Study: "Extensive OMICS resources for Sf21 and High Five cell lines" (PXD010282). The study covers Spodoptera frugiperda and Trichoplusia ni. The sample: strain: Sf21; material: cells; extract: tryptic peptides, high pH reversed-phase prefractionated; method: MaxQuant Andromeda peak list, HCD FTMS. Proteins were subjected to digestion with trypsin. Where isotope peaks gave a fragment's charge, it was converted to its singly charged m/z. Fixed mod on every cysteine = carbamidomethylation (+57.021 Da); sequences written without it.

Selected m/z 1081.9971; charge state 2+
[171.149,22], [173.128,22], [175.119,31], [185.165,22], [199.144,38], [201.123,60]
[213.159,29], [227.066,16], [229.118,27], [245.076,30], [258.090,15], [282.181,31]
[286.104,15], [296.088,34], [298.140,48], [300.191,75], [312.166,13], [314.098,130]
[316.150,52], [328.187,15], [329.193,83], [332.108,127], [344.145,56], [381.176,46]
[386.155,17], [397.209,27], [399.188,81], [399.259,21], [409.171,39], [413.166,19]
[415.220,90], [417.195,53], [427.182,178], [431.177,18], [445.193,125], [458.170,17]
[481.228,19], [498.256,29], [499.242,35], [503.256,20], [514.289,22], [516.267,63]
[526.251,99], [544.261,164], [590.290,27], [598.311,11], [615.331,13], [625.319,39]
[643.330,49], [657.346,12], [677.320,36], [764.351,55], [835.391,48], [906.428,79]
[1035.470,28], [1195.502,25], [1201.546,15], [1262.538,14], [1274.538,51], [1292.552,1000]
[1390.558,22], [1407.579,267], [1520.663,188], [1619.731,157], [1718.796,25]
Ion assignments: y13 at 1292.55; y14 at 1407.58; y15 at 1520.66; b4-H2O at 427.18; b5 at 544.26; y16 at 1619.73; b3-H2O at 314.10; b3 at 332.11; b4 at 445.19; b5-H2O at 526.25; int DSLV at 415.22; y3 at 329.19; y10 at 906.43; int SLV at 300.19; a5 at 516.27; int SL at 201.12; y8 at 764.35; a4 at 417.20; int DSL at 316.15; y13-H2O at 1274.54; b6 at 643.33; int DSL-H2O at 298.14; y9 at 835.39; b6-H2O at 625.32; int VV at 199.14; y7 at 677.32; y1 at 175.12; int SLV-H2O at 282.18; b2 at 245.08; int LV at 213.16; y11 at 1035.47; int ID at 229.12; y6 at 590.29; y17 at 1718.80; y12 at 1195.50; int SL-CO at 173.13; int LV-CO at 185.17; int VV-CO at 171.15; y14-NH3 at 1390.56; int SLVV at 399.26; y5 at 503.26; int PCEA at 458.17; b2-H2O at 227.07; int PC at 258.09; int VID at 328.19; y3-NH3 at 312.17; a6 at 615.33
Sequences that fit:
1) EDSLVVIDPCEAASSSSSPGR, probability 99%
Chemical formula: C87H143N25O37S | Calculated monoisotopic mass: 2161.9797 Da | Matched intensity: 88% | Backbone bonds with an ion: 17 of 20 | Taxon: Spodoptera frugiperda | Observed mass: 2161.980 Da | Residues the ladder does not order: E1-D2, P19-G20